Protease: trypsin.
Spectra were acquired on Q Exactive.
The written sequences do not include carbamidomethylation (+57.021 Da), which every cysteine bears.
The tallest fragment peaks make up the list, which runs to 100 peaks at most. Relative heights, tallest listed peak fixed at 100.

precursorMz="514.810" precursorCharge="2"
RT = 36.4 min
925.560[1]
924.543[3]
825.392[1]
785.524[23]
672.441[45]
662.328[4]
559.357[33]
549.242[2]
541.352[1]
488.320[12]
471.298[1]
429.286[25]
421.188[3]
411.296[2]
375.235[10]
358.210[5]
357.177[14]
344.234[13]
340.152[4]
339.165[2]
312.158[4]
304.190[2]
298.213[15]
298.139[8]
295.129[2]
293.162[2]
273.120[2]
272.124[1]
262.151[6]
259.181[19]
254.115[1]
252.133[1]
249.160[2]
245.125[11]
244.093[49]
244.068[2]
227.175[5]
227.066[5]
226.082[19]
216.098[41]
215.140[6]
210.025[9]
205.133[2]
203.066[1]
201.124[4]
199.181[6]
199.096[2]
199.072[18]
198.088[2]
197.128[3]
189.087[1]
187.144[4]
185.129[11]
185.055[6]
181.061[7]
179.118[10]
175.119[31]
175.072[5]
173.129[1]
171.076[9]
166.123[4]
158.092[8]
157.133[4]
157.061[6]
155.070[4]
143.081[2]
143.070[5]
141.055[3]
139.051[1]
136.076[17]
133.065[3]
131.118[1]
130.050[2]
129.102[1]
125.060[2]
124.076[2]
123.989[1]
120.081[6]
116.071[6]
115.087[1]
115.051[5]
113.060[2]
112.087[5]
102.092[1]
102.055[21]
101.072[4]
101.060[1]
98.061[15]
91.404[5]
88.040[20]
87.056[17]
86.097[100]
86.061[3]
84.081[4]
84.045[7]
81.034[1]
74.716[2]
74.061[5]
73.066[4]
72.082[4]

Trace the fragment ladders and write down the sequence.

At charge 2+, a precursor m/z of 514.810 gives a neutral mass of 1027.605 Da.

y ions in order from the C-terminus, measured from water plus a proton (19.018):
y1 175.119: +156.101 = R
y2 262.151: +87.032 = S
y3 375.235: +113.084 = L/I
y4 488.320: +113.085 = L/I
y5 559.357: +71.037 = A
y6 672.441: +113.084 = L/I
y7 785.524: +113.083 = L/I
Intact peptide (MH+) less the final y ion: 243.09 = a mass that would fit D + Q, or E + N, or G + W

The b series is read from the N-terminus and starts from a proton (1.007):
b2 244.093: +243.086 = a mass that would fit D + Q, or E + N, or G + W
b3 357.177: +113.084 = L/I

What the steps support is [gap 243.086]LLALLSR; they leave the rest open. I and L are not distinguished.

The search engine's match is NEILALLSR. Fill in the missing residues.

The gap of 243.086 is NE, calculated 243.086.
Total: 1027.603 Da calculated, 1027.605 Da from the precursor.

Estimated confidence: 99%
Fragment annotation: 175.119 (y1); 262.151 (y2); 375.235 (y3); 488.320 (y4); 559.357 (y5); 672.441 (y6); 785.524 (y7); 244.093 (b2); 357.177 (b3); 158.092 (y1-NH3); 245.125 (y2-NH3); 358.210 (y3-NH3); 471.298 (y4-NH3); 226.082 (b2-H2O); 227.066 (b2-NH3); 339.165 (b3-H2O); 340.152 (b3-NH3); 87.056 (a1); 216.098 (a2); 157.133 (int(LA-CO)); 173.129 (int(LS-CO)); 185.129 (int(LA)); 199.181 (int(IL-CO)); 201.124 (int(LS)); 227.175 (int(IL)); 298.213 (int(ILA)); 411.296 (int(ILAL)); 84.045 (imm. E-H2O); 86.097 (imm. L/I); 102.055 (imm. E); 112.087 (imm. R-NH3)